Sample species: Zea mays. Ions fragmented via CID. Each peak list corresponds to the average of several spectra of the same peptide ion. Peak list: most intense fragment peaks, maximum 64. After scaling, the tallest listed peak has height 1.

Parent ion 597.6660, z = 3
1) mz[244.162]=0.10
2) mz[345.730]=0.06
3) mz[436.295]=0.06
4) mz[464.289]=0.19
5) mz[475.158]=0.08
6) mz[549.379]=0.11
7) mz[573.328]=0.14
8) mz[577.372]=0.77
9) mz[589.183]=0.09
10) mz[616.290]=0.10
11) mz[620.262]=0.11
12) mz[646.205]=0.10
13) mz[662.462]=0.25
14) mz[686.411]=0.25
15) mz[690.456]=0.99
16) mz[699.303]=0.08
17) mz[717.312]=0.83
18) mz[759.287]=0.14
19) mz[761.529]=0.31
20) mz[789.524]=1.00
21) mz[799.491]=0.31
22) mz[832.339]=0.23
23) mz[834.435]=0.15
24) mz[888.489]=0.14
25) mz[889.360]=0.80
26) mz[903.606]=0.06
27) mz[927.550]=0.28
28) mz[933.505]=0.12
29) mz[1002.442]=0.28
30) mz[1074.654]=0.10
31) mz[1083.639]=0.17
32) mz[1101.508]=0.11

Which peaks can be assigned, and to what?
244.162 [y2] | 620.262 [y5] | 717.312 [y6] | 832.339 [y7] | 889.360 [y8] | 1002.442 [y9] | 1101.508 [y10] | 464.289 [b4] | 577.372 [b5] | 690.456 [b6] | 345.730 [b6++] | 789.524 [b7] | 1074.654 [b10] | 699.303 [y6-H2O] | 436.295 [a4] | 549.379 [a5] | 662.462 [a6] | 761.529 [a7]

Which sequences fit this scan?
RPPILIVIGDPTC(+57.02)DPK, probability 99%